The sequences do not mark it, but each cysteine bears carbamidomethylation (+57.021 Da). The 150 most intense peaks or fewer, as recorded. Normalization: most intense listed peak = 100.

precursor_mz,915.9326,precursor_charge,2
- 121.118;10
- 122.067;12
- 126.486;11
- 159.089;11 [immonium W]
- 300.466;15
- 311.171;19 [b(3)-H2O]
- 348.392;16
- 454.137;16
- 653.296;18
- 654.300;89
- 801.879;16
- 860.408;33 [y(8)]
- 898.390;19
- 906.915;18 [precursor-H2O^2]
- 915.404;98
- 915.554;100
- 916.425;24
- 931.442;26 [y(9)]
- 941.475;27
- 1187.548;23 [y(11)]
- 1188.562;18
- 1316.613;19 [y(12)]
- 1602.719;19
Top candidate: QTVWEQQAGAAAHYDR, probability 0.90
Chemical formula: C79H115N25O26
Calculated mass: 1829.8445 Da
Precursor error: +3.4 ppm
Bond coverage: 4 of 15
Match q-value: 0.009
Order taken from the database: Q1-W4, G9-R16

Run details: The study covers Spodoptera frugiperda and Trichoplusia ni. Conditions of this sample: strain: High Five; material: cells; extract: tryptic peptides, high pH reversed-phase prefractionated; method: MaxQuant Andromeda peak list, HCD FTMS. Proteolysis was carried out with trypsin. Charge deconvolution was applied to those fragments whose charge was readable.